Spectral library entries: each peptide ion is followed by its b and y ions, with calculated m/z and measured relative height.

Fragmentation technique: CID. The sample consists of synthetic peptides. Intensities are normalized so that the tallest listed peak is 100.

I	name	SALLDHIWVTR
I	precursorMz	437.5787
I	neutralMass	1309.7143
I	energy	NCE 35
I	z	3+
add_peak(159.076, 7) <b2>
add_peak(175.119, 1) <y1>
add_peak(188.121, 1) <y3++>
add_peak(272.160, 5) <b3>
add_peak(276.167, 1) <y2>
add_peak(281.161, 1) <y4++>
add_peak(319.169, 1) <b6++>
add_peak(337.703, 1) <y5++>
add_peak(375.235, 2) <y3>
add_peak(385.245, 13) <b4>
add_peak(406.232, 1) <y6++>
add_peak(463.746, 14) <y7++>
add_peak(468.751, 1) <b8++>
add_peak(500.271, 1) <b5>
add_peak(518.285, 1) <b9++>
add_peak(520.288, 21) <y8++>
add_peak(561.314, 2) <y4>
add_peak(568.809, 1) <b10++>
add_peak(576.830, 100) <y9++>
add_peak(612.348, 3) <y10++>
add_peak(637.330, 1) <b6>
add_peak(674.398, 1) <y5>
add_peak(750.414, 1) <b7>
add_peak(811.457, 1) <y6>
add_peak(926.484, 1) <y7>
add_peak(936.494, 1) <b8>
$$$$

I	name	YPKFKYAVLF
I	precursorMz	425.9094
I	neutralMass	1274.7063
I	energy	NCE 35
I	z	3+
add_peak(166.086, 13) <y1>
add_peak(195.113, 1) <b3++>
add_peak(261.123, 1) <b2>
add_peak(279.170, 2) <y2>
add_peak(332.694, 1) <b5++>
add_peak(378.239, 1) <y3>
add_peak(389.218, 1) <b3>
add_peak(414.226, 1) <b6++>
add_peak(444.255, 1) <y7++>
add_peak(449.745, 1) <b7++>
add_peak(499.279, 7) <b8++>
add_peak(508.302, 1) <y8++>
add_peak(536.287, 1) <b4>
add_peak(555.821, 100) <b9++>
add_peak(612.339, 1) <y5>
add_peak(664.382, 1) <b5>
add_peak(740.434, 1) <y6>
add_peak(827.445, 1) <b6>
add_peak(887.503, 1) <y7>
add_peak(898.482, 1) <b7>
add_peak(997.551, 1) <b8>
$$$$

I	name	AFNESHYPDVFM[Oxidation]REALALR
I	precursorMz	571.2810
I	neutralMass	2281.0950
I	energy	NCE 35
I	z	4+
add_peak(175.119, 1) <y1>
add_peak(180.124, 1) <y3++>
add_peak(219.113, 2) <b2>
add_peak(236.666, 1) <y4++>
add_peak(272.184, 1) <y5++>
add_peak(288.203, 1) <y2>
add_peak(333.156, 1) <b3>
add_peak(343.648, 1) <b6++>
add_peak(359.240, 1) <y3>
add_peak(374.874, 1) <y9+++>
add_peak(407.897, 1) <y10+++>
add_peak(425.180, 2) <b7++>
add_peak(446.240, 1) <y11+++>
add_peak(462.198, 2) <b4>
add_peak(472.324, 1) <y4>
add_peak(473.706, 1) <b8++>
add_peak(478.590, 3) <y12+++>
add_peak(488.274, 2) <y8++>
add_peak(531.220, 1) <b9++>
add_peak(537.573, 2) <b13+++>
add_peak(543.361, 6) <y5>
add_peak(549.230, 4) <b5>
add_peak(561.808, 20) <y9++>
add_peak(578.631, 1) <y14+++>
add_peak(580.588, 1) <b14+++>
add_peak(580.754, 1) <b10++>
add_peak(604.267, 1) <b15+++>
add_peak(607.642, 10) <y15+++>
add_peak(611.342, 4) <y10++>
add_peak(650.656, 7) <y16+++>
add_peak(654.288, 1) <b11++>
add_peak(665.640, 1) <b17+++>
add_peak(668.856, 3) <y11++>
add_peak(672.404, 1) <y6>
add_peak(686.289, 2) <b6>
add_peak(688.670, 100) <y17+++>
add_peak(703.335, 1) <b18+++>
add_peak(717.382, 8) <y12++>
add_peak(737.693, 6) <y18+++>
add_peak(798.914, 3) <y13++>
add_peak(805.856, 1) <b13++>
add_peak(828.505, 1) <y7>
add_peak(849.353, 1) <b7>
add_peak(867.443, 1) <y14++>
add_peak(870.378, 1) <b14++>
add_peak(905.896, 1) <b15++>
add_peak(910.959, 1) <y15++>
add_peak(946.405, 1) <b8>
add_peak(962.438, 1) <b16++>
add_peak(975.481, 1) <y16++>
add_peak(975.540, 1) <y8>
add_peak(997.957, 1) <b17++>
add_peak(1032.502, 1) <y17++>
add_peak(1061.432, 1) <b9>
add_peak(1160.501, 1) <b10>
add_peak(1307.569, 1) <b11>
$$$$

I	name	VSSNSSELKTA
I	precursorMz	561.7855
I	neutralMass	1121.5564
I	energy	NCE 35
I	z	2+
add_peak(187.108, 26) <b2>
add_peak(191.103, 45) <y2>
add_peak(274.140, 2) <b3>
add_peak(281.166, 1) <y5++>
add_peak(319.198, 63) <y3>
add_peak(388.183, 6) <b4>
add_peak(432.282, 38) <y4>
add_peak(466.738, 11) <b9++>
add_peak(468.735, 28) <y9++>
add_peak(475.215, 13) <b5>
add_peak(512.251, 25) <y10++>
add_peak(517.262, 67) <b10++>
add_peak(562.247, 2) <b6>
add_peak(648.356, 38) <y6>
add_peak(691.289, 13) <b7>
add_peak(735.388, 31) <y7>
add_peak(804.373, 43) <b8>
add_peak(849.431, 19) <y8>
add_peak(932.468, 100) <b9>
add_peak(936.463, 71) <y9>
add_peak(1023.495, 21) <y10>
add_peak(1033.516, 3) <b10>
$$$$

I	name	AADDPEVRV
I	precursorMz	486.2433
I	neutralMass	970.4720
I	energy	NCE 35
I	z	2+
add_peak(143.081, 6) <b2>
add_peak(258.108, 12) <b3>
add_peak(274.187, 20) <y2>
add_peak(300.179, 10) <y5++>
add_peak(357.693, 2) <y6++>
add_peak(373.135, 63) <b4>
add_peak(373.256, 63) <y3>
add_peak(415.206, 12) <y7++>
add_peak(427.704, 43) <b8++>
add_peak(450.725, 8) <y8++>
add_peak(470.188, 2) <b5>
add_peak(502.298, 4) <y4>
add_peak(599.231, 100) <b6>
add_peak(599.351, 100) <y5>
add_peak(698.299, 13) <b7>
add_peak(714.378, 22) <y6>
add_peak(829.405, 50) <y7>
add_peak(854.400, 3) <b8>
add_peak(900.442, 1) <y8>
$$$$

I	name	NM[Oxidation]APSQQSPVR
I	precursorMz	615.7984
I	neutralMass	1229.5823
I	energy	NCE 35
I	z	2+
add_peak(175.119, 1) <y1>
add_peak(262.086, 32) <b2>
add_peak(274.187, 1) <y2>
add_peak(293.669, 1) <y5++>
add_peak(333.123, 21) <b3>
add_peak(357.698, 1) <y6++>
add_peak(371.240, 11) <y3>
add_peak(401.214, 1) <y7++>
add_peak(430.175, 1) <b4>
add_peak(449.741, 9) <y8++>
add_peak(458.272, 15) <y4>
add_peak(485.259, 7) <y9++>
add_peak(517.208, 2) <b5>
add_peak(558.777, 7) <y10++>
add_peak(586.331, 10) <y5>
add_peak(645.266, 2) <b6>
add_peak(714.389, 3) <y6>
add_peak(773.325, 6) <b7>
add_peak(801.421, 3) <y7>
add_peak(860.357, 4) <b8>
add_peak(898.474, 100) <y8>
add_peak(957.409, 1) <b9>
add_peak(969.511, 44) <y9>
add_peak(1056.478, 3) <b10>
add_peak(1116.547, 1) <y10>
$$$$

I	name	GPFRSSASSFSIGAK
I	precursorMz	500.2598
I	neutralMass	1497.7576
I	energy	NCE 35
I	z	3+
add_peak(147.113, 2) <y1>
add_peak(155.081, 2) <b2>
add_peak(194.631, 1) <y4++>
add_peak(218.150, 2) <y2>
add_peak(238.147, 1) <y5++>
add_peak(273.145, 1) <b5++>
add_peak(275.171, 7) <y3>
add_peak(302.150, 2) <b3>
add_peak(311.682, 7) <y6++>
add_peak(316.661, 6) <b6++>
add_peak(352.180, 21) <b7++>
add_peak(355.198, 9) <y7++>
add_peak(388.255, 8) <y4>
add_peak(395.696, 16) <b8++>
add_peak(398.714, 12) <y8++>
add_peak(434.232, 5) <y9++>
add_peak(439.212, 15) <b9++>
add_peak(458.251, 8) <b4>
add_peak(475.287, 39) <y5>
add_peak(477.748, 7) <y10++>
add_peak(512.746, 6) <b10++>
add_peak(521.264, 2) <y11++>
add_peak(545.283, 4) <b5>
add_peak(556.262, 3) <b11++>
add_peak(599.315, 100) <y12++>
add_peak(612.804, 3) <b12++>
add_peak(622.356, 43) <y6>
add_peak(632.315, 9) <b6>
add_peak(641.315, 3) <b13++>
add_peak(672.849, 52) <y13++>
add_peak(676.833, 5) <b14++>
add_peak(703.352, 22) <b7>
add_peak(709.388, 30) <y7>
add_peak(721.375, 4) <y14++>
add_peak(790.384, 10) <b8>
add_peak(796.420, 21) <y8>
add_peak(867.457, 2) <y9>
add_peak(877.416, 4) <b9>
add_peak(1024.485, 1) <b10>
add_peak(1041.521, 1) <y11>
$$$$

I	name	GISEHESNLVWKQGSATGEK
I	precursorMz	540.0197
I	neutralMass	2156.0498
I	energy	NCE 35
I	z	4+
add_peak(171.113, 6) <b2>
add_peak(217.616, 1) <y4++>
add_peak(253.134, 1) <y5++>
add_peak(258.145, 2) <b3>
add_peak(276.155, 2) <y2>
add_peak(302.494, 1) <y9+++>
add_peak(325.161, 1) <y7++>
add_peak(327.148, 1) <b6++>
add_peak(333.177, 3) <y3>
add_peak(364.521, 5) <y10+++>
add_peak(370.664, 2) <b7++>
add_peak(387.187, 1) <b4>
add_peak(389.190, 2) <y8++>
add_peak(397.544, 18) <y11+++>
add_peak(427.686, 8) <b8++>
add_peak(434.225, 5) <y4>
add_peak(435.238, 9) <y12+++>
add_peak(453.238, 12) <y9++>
add_peak(460.902, 1) <b12+++>
add_peak(473.253, 2) <y13+++>
add_peak(484.228, 61) <b9++>
add_peak(502.263, 4) <y14+++>
add_peak(503.588, 2) <b13+++>
add_peak(505.262, 6) <y5>
add_peak(522.595, 7) <b14+++>
add_peak(533.762, 14) <b10++>
add_peak(545.278, 1) <y15+++>
add_peak(546.278, 32) <y10++>
add_peak(551.606, 1) <b15+++>
add_peak(575.285, 1) <b16+++>
add_peak(590.964, 5) <y16+++>
add_peak(592.294, 3) <y6>
add_peak(595.812, 100) <y11++>
add_peak(608.967, 1) <b17+++>
add_peak(626.801, 1) <b11++>
add_peak(627.974, 2) <b18+++>
add_peak(633.978, 5) <y17+++>
add_peak(649.315, 13) <y7>
add_peak(652.354, 18) <y12++>
add_peak(653.289, 8) <b6>
add_peak(670.989, 1) <b19+++>
add_peak(690.849, 2) <b12++>
add_peak(700.683, 1) <y19+++>
add_peak(709.375, 4) <y13++>
add_peak(740.321, 2) <b7>
add_peak(752.891, 2) <y14++>
add_peak(754.878, 1) <b13++>
add_peak(777.374, 12) <y8>
add_peak(783.389, 1) <b14++>
add_peak(817.413, 1) <y15++>
add_peak(854.364, 9) <b8>
add_peak(862.424, 2) <b16++>
add_peak(905.469, 2) <y9>
add_peak(941.458, 1) <b18++>
add_peak(950.463, 2) <y17++>
add_peak(967.448, 16) <b9>
add_peak(1050.521, 1) <y19++>
add_peak(1066.516, 1) <b10>
add_peak(1252.596, 1) <b11>
$$$$

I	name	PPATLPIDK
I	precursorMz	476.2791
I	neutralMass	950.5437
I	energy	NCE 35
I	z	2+
add_peak(147.113, 7) <y1>
add_peak(195.113, 4) <b2>
add_peak(236.642, 1) <y4++>
add_peak(262.140, 16) <y2>
add_peak(266.150, 4) <b3>
add_peak(293.184, 1) <y5++>
add_peak(343.708, 1) <y6++>
add_peak(367.198, 2) <b4>
add_peak(375.224, 1) <y3>
add_peak(379.226, 1) <y7++>
add_peak(427.753, 100) <y8++>
add_peak(472.277, 1) <y4>
add_peak(480.282, 5) <b5>
add_peak(577.334, 1) <b6>
add_peak(585.361, 5) <y5>
add_peak(686.408, 14) <y6>
add_peak(690.419, 19) <b7>
add_peak(757.445, 20) <y7>
add_peak(805.445, 32) <b8>
add_peak(854.498, 37) <y8>
$$$$

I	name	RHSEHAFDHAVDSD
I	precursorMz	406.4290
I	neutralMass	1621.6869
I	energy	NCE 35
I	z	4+
add_peak(134.045, 6) <y1>
add_peak(147.587, 1) <b2++>
add_peak(191.103, 1) <b3++>
add_peak(216.438, 1) <b5+++>
add_peak(221.077, 2) <y2>
add_peak(240.117, 1) <b6+++>
add_peak(289.140, 1) <b7+++>
add_peak(294.167, 1) <b2>
add_peak(322.138, 1) <y6++>
add_peak(324.154, 1) <b5++>
add_peak(336.104, 24) <y3>
add_peak(359.673, 1) <b6++>
add_peak(371.825, 2) <y10+++>
add_peak(373.169, 4) <b9+++>
add_peak(379.651, 19) <y7++>
add_peak(381.199, 1) <b3>
add_peak(429.871, 4) <b11+++>
add_peak(433.207, 1) <b7++>
add_peak(435.172, 1) <y4>
add_peak(453.185, 1) <y8++>
add_peak(468.213, 18) <b12+++>
add_peak(488.704, 1) <y9++>
add_peak(497.224, 100) <b13+++>
add_peak(506.209, 1) <y5>
add_peak(510.242, 1) <b4>
add_peak(557.233, 1) <y10++>
add_peak(559.250, 1) <b9++>
add_peak(594.768, 1) <b10++>
add_peak(643.268, 1) <y6>
add_peak(644.302, 1) <b11++>
add_peak(647.301, 1) <b5>
add_peak(665.271, 1) <y12++>
add_peak(701.816, 1) <b12++>
add_peak(758.295, 1) <y7>
$$$$